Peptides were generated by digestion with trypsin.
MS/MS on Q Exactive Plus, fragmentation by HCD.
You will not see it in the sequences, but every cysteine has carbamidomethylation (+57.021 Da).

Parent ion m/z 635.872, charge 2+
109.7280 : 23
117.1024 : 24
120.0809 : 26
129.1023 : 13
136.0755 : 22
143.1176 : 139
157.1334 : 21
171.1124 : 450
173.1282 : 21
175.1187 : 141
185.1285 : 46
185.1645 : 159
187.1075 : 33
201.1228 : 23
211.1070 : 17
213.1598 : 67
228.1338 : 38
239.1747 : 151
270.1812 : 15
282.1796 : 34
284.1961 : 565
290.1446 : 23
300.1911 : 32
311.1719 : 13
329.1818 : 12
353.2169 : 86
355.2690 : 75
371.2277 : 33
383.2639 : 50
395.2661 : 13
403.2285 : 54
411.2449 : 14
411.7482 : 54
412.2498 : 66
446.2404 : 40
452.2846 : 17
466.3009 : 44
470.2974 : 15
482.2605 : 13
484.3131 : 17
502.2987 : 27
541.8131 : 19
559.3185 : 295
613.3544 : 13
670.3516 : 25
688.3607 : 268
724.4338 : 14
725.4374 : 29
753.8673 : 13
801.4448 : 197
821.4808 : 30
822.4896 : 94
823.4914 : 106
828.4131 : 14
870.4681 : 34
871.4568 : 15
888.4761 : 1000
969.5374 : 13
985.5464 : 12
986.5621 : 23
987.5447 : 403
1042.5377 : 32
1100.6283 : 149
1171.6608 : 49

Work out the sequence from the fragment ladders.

At charge 2+, a precursor m/z of 635.872 gives a neutral mass of 1269.729 Da.

The y-ion series, read from the C-terminus, with a start of 19.018 (water plus a proton):
y1 175.1187: +156.1009 = R
y2 290.1446: +115.0259 = D
y3 403.2285: +113.0839 = L/I
y4 502.2987: +99.0702 = V
y5 559.3185: +57.0198 = G
y6 688.3607: +129.0422 = E
y7 801.4448: +113.0841 = L/I
y8 888.4761: +87.0313 = S
y9 987.5447: +99.0686 = V
y10 1100.6283: +113.0836 = L/I
y11 1171.6608: +71.0325 = A
From the end of the y ladder to the whole peptide (MH+): 99.08 = V

b series | from N-terminus | start H+ (1.007):
b2 171.1124: +170.1051 = a gap consistent with A + V, or G + L/I
b3 284.1961: +113.0837 = L/I
b4 383.2639: +99.0678 = V
b5 470.2974: +87.0335 = S

This spectrum was matched to VALVSLEGVIDR, which has a computed mass of 1269.729 Da. Note that the steps do not separate L from I.

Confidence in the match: very strong, 99%
Fragment annotation: 175.1187 is y1 | 290.1446 is y2 | 403.2285 is y3 | 502.2987 is y4 | 559.3185 is y5 | 688.3607 is y6 | 801.4448 is y7 | 888.4761 is y8 | 987.5447 is y9 | 1100.6283 is y10 | 1171.6608 is y11 | 171.1124 is b2 | 284.1961 is b3 | 383.2639 is b4 | 470.2974 is b5 | 670.3516 is y6-H2O | 870.4681 is y8-H2O | 871.4568 is y8-NH3 | 969.5374 is y9-H2O | 541.8131 is y10-H2O²⁺ | 452.2846 is b5-H2O | 143.1176 is a2 | 355.2690 is a4 | 157.1334 is internal-AL-CO | 173.1282 is internal-SL-CO | 185.1285 is internal-AL | 185.1645 is internal-LV-CO | 187.1075 is internal-VS | 201.1228 is internal-SL | 213.1598 is internal-LV | 270.1812 is internal-GVI | 282.1796 is internal-LVS-H2O | 300.1911 is internal-LVS | 371.2277 is internal-ALVS